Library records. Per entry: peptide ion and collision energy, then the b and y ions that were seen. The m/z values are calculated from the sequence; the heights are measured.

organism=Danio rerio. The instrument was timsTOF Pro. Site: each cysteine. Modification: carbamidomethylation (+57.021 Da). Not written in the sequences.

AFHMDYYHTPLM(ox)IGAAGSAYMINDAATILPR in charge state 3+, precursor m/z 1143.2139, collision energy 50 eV
x=272.1717, relInt=43, label=y2;
x=356.1717, relInt=76, label=b3;
x=385.2558, relInt=100, label=y3;
x=485.7694, relInt=20, label=y9 2+;
x=487.2122, relInt=18, label=b4;
x=498.3398, relInt=4, label=y4;
x=533.2160, relInt=8, label=b8 2+;
x=583.7398, relInt=18, label=b9 2+;
x=599.3875, relInt=27, label=y5;
x=602.2391, relInt=18, label=b5;
x=632.2662, relInt=15, label=b10 2+;
x=670.4246, relInt=18, label=y6;
x=688.8082, relInt=23, label=b11 2+;
x=689.3634, relInt=4, label=y12 2+;
x=724.8820, relInt=23, label=y13 2+;
x=741.4617, relInt=21, label=y7;
x=762.3259, relInt=26, label=b12 2+;
x=765.3025, relInt=11, label=b6;
x=768.3979, relInt=13, label=y14 2+;
x=796.9087, relInt=17, label=y15 2+;
x=818.8680, relInt=9, label=b13 2+;
x=832.4272, relInt=21, label=y16 2+;
x=847.3787, relInt=16, label=b14 2+;
x=856.4887, relInt=19, label=y8;
x=867.9458, relInt=3, label=y17 2+;
x=882.8973, relInt=26, label=b15 2+;
x=896.4565, relInt=15, label=y18 2+;
x=918.4158, relInt=9, label=b16 2+;
x=928.3658, relInt=5, label=b7;
x=946.9266, relInt=13, label=b17 2+;
x=952.9986, relInt=20, label=y19 2+;
x=970.5316, relInt=29, label=y9;
x=990.4426, relInt=26, label=b18 2+;
x=1025.9612, relInt=8, label=b19 2+;
x=1026.5162, relInt=15, label=y20 2+;
x=1065.4247, relInt=4, label=b8;
x=1083.6157, relInt=10, label=y10;
x=1107.4928, relInt=18, label=b20 2+;
x=1131.5847, relInt=10, label=y22 2+;
x=1166.4724, relInt=8, label=b9;
x=1173.0131, relInt=11, label=b21 2+;
x=1182.1085, relInt=4, label=y23 2+;
x=1214.6561, relInt=12, label=y11;
x=1229.5551, relInt=10, label=b22 2+;
x=1263.5251, relInt=10, label=b10;
x=1286.5765, relInt=4, label=b23 2+;
x=1344.0900, relInt=4, label=b24 2+;
x=1376.6093, relInt=7, label=b11;
x=1377.7195, relInt=11, label=y12;
x=1379.6085, relInt=3, label=b25 2+;
x=1415.1271, relInt=7, label=b26 2+;
x=1465.6510, relInt=11, label=b27 2+;
x=1471.2147, relInt=10, label=y27 2+;
x=1522.1930, relInt=19, label=b28 2+;
x=1535.7887, relInt=4, label=y14;
x=1536.7350, relInt=12, label=y28 2+;
x=1578.7350, relInt=9, label=b29 2+;
x=1592.8101, relInt=3, label=y15

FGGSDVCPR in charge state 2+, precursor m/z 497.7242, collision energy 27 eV
x=262.1186, relInt=93, label=b3;
x=432.2024, relInt=100, label=y3;
x=531.2708, relInt=53, label=y4;
x=563.2460, relInt=54, label=b6;
x=646.2977, relInt=51, label=y5;
x=733.3298, relInt=13, label=y6;
x=790.3512, relInt=47, label=y7;
x=820.3294, relInt=31, label=b8;
x=847.3727, relInt=77, label=y8

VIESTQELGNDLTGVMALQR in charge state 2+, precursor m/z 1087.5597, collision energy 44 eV
x=303.1775, relInt=46, label=y2;
x=342.2024, relInt=59, label=b3;
x=416.2616, relInt=45, label=y3;
x=429.2344, relInt=99, label=b4;
x=487.2987, relInt=55, label=y4;
x=530.2820, relInt=49, label=b5;
x=618.3392, relInt=57, label=y5;
x=658.3406, relInt=54, label=b6;
x=717.4076, relInt=54, label=y6;
x=774.4291, relInt=51, label=y7;
x=787.3832, relInt=36, label=b7;
x=875.4767, relInt=13, label=y8;
x=900.4673, relInt=75, label=b8;
x=957.4888, relInt=17, label=b9;
x=988.5608, relInt=13, label=y9;
x=1071.5317, relInt=100, label=b10;
x=1103.5878, relInt=16, label=y10;
x=1186.5586, relInt=14, label=b11;
x=1217.6307, relInt=17, label=y11;
x=1274.6521, relInt=32, label=y12;
x=1299.6427, relInt=62, label=b12;
x=1387.7362, relInt=16, label=y13;
x=1400.6903, relInt=13, label=b13;
x=1516.7788, relInt=52, label=y14;
x=1556.7803, relInt=14, label=b15

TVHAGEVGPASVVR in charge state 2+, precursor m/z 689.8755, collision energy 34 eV
x=201.1234, relInt=8, label=b2;
x=274.1874, relInt=16, label=y2;
x=338.1823, relInt=100, label=b3;
x=409.2194, relInt=32, label=b4;
x=466.2408, relInt=24, label=b5;
x=531.3250, relInt=22, label=y5;
x=595.2834, relInt=34, label=b6;
x=628.3777, relInt=22, label=y6;
x=685.3992, relInt=67, label=y7;
x=694.3519, relInt=36, label=b7;
x=751.3734, relInt=55, label=b8;
x=784.4676, relInt=53, label=y8;
x=848.4261, relInt=8, label=b9;
x=913.5101, relInt=31, label=y9;
x=970.5316, relInt=40, label=y10;
x=1041.5687, relInt=36, label=y11

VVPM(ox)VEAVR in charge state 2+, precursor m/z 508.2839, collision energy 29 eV
x=274.1874, relInt=41, label=y2;
x=345.2245, relInt=22, label=y3;
x=474.2671, relInt=46, label=y4;
x=573.3355, relInt=100, label=y5;
x=720.3709, relInt=49, label=y6;
x=742.3804, relInt=35, label=b7;
x=817.4236, relInt=30, label=y7;
x=916.4921, relInt=12, label=y8